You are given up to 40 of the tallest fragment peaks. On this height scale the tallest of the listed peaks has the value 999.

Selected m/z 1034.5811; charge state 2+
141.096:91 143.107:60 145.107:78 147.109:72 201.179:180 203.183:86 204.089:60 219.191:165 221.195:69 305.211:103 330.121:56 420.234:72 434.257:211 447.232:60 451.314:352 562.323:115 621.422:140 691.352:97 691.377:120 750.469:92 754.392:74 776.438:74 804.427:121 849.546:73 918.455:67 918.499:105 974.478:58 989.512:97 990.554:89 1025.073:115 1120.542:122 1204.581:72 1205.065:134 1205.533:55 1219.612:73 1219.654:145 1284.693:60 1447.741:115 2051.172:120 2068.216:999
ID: [iTRAQ8plex]-EQELNAMVVEGIK[iTRAQ8plex]
Estimated probability: 0.99
Modifications: an iTRAQ 8-plex tag on the N-terminus and an iTRAQ 8-plex tag on K13; Error: -0.9 ppm; Bond coverage: 11 of 12; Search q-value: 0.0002; Protein: Uncharacterized protein (Ahy_A04g017756, A0A445DBY4); Position in protein: 258-270; Taxon: Arachis hypogaea; Precursor neutral mass: 2067.148 Da; Stretches of unproven order: G11-I12
Peak identities:
305.211,cleaved tag
434.257,b(1)
451.314,y(1)
562.323,b(2)
621.422,y(3)
691.352,b(3)
750.469,y(4)
776.438,a(4)
804.427,b(4)
849.546,y(5)
918.499,b(5)
989.512,b(6)
1120.542,b(7)
1219.612,b(8)
1447.741,b(10)

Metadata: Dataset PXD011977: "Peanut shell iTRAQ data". The biological source of the sample is Arachis hypogaea. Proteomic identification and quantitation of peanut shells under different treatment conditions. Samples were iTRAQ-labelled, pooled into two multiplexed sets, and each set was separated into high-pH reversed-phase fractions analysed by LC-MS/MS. Conditions of this sample: run type: fraction series; material: shell; extract: high-pH reversed-phase peptide fraction; itraq channels: mixed treatment conditions. The proteins underwent trypsin digestion. The instrument in this experiment was TripleTOF 5600.